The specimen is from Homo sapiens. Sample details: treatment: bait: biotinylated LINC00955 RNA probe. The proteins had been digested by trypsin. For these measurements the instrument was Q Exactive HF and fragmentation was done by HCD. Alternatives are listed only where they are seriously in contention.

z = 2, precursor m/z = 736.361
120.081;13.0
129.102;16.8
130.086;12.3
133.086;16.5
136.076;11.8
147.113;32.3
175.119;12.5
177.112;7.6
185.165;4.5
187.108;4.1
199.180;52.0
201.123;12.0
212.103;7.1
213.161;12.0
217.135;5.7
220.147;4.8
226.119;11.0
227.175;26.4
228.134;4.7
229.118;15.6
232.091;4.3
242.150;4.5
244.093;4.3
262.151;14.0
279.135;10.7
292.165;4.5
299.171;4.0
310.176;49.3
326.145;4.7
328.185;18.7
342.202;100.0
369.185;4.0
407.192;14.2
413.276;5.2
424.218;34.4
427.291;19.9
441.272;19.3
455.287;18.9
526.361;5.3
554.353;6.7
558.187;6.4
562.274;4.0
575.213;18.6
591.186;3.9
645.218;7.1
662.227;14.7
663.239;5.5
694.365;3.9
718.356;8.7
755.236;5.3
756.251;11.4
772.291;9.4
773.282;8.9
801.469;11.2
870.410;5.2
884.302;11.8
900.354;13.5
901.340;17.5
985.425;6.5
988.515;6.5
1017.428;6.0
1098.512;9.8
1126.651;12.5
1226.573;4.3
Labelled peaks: y(1) = 147.11, y(2) = 310.18, y(3) = 424.22, y(4) = 575.21, y(8) = 1017.43, b(2) = 227.18, b(3) = 342.20, b(4) = 455.29, b(5) = 554.35, y(1)-H2O = 129.10, y(1)-NH3 = 130.09, y(2)-H2O = 292.17, y(3)-NH3 = 407.19, y(4)-NH3 = 558.19, y(5)-NH3 = 645.22, y(6)-H2O = 772.29, y(6)-NH3 = 773.28, y(7)-H2O = 900.35, y(7)-NH3 = 901.34, a(2) = 199.18, a(4) = 427.29, a(5) = 526.36, internal-LV-CO = 185.17, internal-LD-CO = 201.12, internal-LV = 213.16, internal-VQ = 228.13, internal-LD = 229.12, internal-DLV = 328.19, internal-LDLV = 441.27, Y immonium = 136.08
Matches:
#1 LLDLVQQSC(+47.98)NYK (0.90)
Modified residues: trioxidation on C9 | Formula: C62H102N16O23S | Calculated monoisotopic mass: 1470.7024 Da | Share of listed intensity explained: 69% | Protein: NHP2-like protein 1 (SNU13, P55769) | Order not shown by the fragments: Q6-S8